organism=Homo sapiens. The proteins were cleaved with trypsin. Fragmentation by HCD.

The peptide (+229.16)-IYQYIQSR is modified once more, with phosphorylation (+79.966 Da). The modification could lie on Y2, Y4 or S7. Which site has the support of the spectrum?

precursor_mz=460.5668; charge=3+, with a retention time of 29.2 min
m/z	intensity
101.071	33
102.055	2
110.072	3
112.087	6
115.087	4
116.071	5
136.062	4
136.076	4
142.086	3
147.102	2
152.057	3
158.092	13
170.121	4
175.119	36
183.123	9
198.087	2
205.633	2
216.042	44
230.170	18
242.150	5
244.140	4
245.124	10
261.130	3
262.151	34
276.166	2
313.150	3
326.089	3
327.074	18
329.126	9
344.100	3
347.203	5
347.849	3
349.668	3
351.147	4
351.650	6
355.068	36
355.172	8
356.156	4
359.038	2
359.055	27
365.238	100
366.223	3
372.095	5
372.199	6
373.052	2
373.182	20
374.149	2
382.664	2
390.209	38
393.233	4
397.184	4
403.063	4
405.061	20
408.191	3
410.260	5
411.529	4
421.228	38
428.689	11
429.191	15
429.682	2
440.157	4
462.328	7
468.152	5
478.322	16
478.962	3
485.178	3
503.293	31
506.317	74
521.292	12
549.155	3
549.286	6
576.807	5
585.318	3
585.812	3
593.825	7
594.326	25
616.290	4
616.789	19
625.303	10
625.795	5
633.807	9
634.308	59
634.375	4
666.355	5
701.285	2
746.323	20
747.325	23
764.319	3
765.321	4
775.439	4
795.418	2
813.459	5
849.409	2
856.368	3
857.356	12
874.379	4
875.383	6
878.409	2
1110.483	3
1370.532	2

Placement on Y4 fits b2 at 506.317, y5 at 746.323 and y6 at 874.379; placement on Y2 does not. ion(s): y2 at 262.151, y3 at 390.209 and y4 at 503.293 | fits: Y4 | does not fit: S7. The modified site is Y4, giving (+229.16)-IYQY(+79.97)IQSR.

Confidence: 0.98
Assignments:
506.317,b2
216.042,imm(Y(ph))
390.209,y3
175.119,y1
262.151,y2
101.071,imm(Q)
503.293,y4
373.182,y3-NH3
746.323,y5
230.170,cleaved tag
478.322,a2
158.092,y1-NH3
857.356,y6-NH3
428.689,y6-H2O 2+
245.124,y2-NH3
372.199,y3-H2O
112.087,imm(R-NH3)
874.379,y6
634.375,b3
244.140,y2-H2O
136.076,imm(Y)
485.178,int QY(+79.97)I
856.368,y6-H2O